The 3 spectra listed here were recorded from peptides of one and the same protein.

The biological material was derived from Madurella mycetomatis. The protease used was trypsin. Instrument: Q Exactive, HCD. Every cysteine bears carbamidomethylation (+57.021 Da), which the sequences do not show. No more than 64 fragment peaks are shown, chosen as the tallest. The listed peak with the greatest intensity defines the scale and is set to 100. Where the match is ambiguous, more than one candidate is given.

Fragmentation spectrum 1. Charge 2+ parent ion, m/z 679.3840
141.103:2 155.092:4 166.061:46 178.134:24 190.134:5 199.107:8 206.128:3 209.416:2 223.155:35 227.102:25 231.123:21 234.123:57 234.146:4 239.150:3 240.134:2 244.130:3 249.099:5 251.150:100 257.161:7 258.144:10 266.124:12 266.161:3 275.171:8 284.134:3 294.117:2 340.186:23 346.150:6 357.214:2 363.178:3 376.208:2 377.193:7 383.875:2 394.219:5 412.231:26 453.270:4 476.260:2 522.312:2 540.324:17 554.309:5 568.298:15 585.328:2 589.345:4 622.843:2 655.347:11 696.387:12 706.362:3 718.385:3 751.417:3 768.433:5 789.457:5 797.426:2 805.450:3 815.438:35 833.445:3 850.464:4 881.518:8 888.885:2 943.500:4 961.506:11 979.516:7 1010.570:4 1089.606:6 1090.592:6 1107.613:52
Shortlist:
- LHPELLDKHQK (confidence 99%)
Ion assignments: {"275.171": "y2", "412.231": "y3", "540.324": "y4", "655.347": "y5", "768.433": "y6", "881.518": "y7", "1010.570": "y8", "1107.613": "y9", "554.309": "y9++", "622.843": "y10++", "251.150": "b2", "257.161": "y2-H2O", "258.144": "y2-NH3", "394.219": "y3-H2O", "522.312": "y4-H2O", "376.208": "y6-NH3++", "1089.606": "y9-H2O", "1090.592": "y9-NH3", "223.155": "a2", "199.107": "int. PE-CO", "227.102": "int. PE", "244.130": "int. DK", "266.124": "int. HQ", "266.161": "int. KH", "340.186": "int. PEL", "357.214": "int. LDK", "453.270": "int. PELL", "568.298": "int. PELLD", "696.387": "int. PELLDK"}

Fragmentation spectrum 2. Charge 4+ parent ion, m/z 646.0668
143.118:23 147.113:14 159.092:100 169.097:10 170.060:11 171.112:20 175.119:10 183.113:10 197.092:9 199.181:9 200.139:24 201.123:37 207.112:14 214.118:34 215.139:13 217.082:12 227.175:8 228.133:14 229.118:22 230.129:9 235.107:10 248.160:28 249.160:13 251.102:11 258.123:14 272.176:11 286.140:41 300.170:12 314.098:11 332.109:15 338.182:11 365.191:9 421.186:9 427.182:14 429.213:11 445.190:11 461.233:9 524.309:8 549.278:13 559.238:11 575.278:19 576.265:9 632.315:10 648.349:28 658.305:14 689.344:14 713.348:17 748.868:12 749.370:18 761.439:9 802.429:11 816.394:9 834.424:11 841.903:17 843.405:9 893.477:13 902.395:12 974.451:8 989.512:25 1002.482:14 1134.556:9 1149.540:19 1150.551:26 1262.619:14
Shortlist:
- VNLDTDLQWAYLCGHRDYITK (confidence 99%)
Ion assignments: {"147.113": "y1", "248.160": "y2", "524.309": "y4", "989.512": "y8", "1149.540": "y9", "575.278": "y9++", "1262.619": "y10", "713.348": "y11++", "748.868": "y12++", "841.903": "y13++", "214.118": "b2", "658.305": "b6", "197.092": "b2-NH3", "314.098": "int. DTD-H2O", "332.109": "int. DTD", "421.186": "int. WAY", "445.190": "int. LDTD", "159.092": "imm. W", "749.370": "y12++ M+1", "1150.551": "y9 M+1"}

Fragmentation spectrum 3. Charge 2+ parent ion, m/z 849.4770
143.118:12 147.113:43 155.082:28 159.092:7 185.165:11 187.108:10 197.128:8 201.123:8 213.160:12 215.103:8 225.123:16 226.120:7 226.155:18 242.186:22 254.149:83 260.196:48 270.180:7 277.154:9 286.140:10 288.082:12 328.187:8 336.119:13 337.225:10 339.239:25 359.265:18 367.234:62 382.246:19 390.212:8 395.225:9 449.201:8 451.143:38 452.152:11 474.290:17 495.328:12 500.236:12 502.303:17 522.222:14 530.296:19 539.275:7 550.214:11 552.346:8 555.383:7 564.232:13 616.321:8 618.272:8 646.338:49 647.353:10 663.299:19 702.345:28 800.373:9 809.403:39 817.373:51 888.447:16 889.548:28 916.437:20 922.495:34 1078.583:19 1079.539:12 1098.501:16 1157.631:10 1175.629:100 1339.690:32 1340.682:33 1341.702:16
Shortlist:
- [Gln->pyro-Glu]-QLGLKPGVIYGDDVLK (confidence 99%)
Ion assignments: {"147.113": "y1", "260.196": "y2", "359.265": "y3", "474.290": "y4", "646.338": "y6", "809.403": "y7", "922.495": "y8", "1078.583": "y10", "1175.629": "y11", "225.123": "b2", "395.225": "b4", "889.548": "b9", "1339.690": "b13", "242.186": "y2-H2O", "1157.631": "y11-H2O", "197.128": "a2", "254.149": "a3", "367.234": "a4", "155.082": "int. PG", "185.165": "int. VI-CO", "187.108": "int. DV-CO", "213.160": "int. VI", "215.103": "int. DV", "226.155": "int. KP", "270.180": "int. GVI", "277.154": "int. IY", "288.082": "int. GDD", "328.187": "int. DVL", "336.119": "int. YGD", "339.239": "int. LKP", "382.246": "int. KPGV", "449.201": "int. IYGD", "451.143": "int. YGDD", "530.296": "int. PGVIY", "1340.682": "b13 M+1"}

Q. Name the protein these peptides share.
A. Fructose-bisphosphate aldolase (MMYC01_201349, G0Z837).

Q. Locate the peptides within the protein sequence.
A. QLGLKPGVIYGDDVLK (7-22), LHPELLDKHQK (238-248), VNLDTDLQWAYLCGHRDYITK (290-310).

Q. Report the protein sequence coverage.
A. 48 of 363 residues covered (13%).